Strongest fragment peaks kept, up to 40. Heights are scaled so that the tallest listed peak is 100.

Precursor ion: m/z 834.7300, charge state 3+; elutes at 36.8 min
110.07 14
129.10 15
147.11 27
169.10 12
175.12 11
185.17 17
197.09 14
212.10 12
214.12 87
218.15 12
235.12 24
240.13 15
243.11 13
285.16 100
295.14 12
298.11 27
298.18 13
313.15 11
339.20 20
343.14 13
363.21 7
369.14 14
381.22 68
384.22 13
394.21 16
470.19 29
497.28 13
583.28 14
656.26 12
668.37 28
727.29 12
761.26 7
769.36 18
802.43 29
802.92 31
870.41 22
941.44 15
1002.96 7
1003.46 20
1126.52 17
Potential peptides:
#1 VNAVNPTVVM[Oxidation]TSM[Oxidation]GQATWSDPHK	0.99
Modifications: oxidation on M10 and oxidation on M13
Mass error: +0.1 ppm
Bond coverage: 11 of 22
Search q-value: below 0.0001
Protein: L-xylulose reductase (DCXR, Q7Z4W1)
Protein positions: 174-196
Observed mass: 2501.168 Da
Peaks accounted for:
285.16 → b3
214.12 → b2
381.22 → y3
147.11 → y1
235.12 → internal-PH
870.41 → y7
769.36 → y6
1126.52 → y10
129.10 → y1-H2O
941.44 → y8
110.07 → immonium H
583.28 → y5
197.09 → b2-NH3
384.22 → b4
298.18 → internal-PTV
295.14 → internal-NPT-H2O
212.10 → internal-NP
313.15 → internal-NPT
363.21 → y3-H2O
1002.96 → y18 2+

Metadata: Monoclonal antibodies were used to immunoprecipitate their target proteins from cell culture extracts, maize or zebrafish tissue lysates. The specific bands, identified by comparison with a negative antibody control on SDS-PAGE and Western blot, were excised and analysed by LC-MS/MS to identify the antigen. Sample conditions: material: SDS-PAGE gel band of immunoprecipitate; treatment: immunoprecipitation with monoclonal antibody; extract: antibody pull-down, in-gel digest. Proteolytic enzyme: trypsin. The technique used to fragment the peptides was HCD.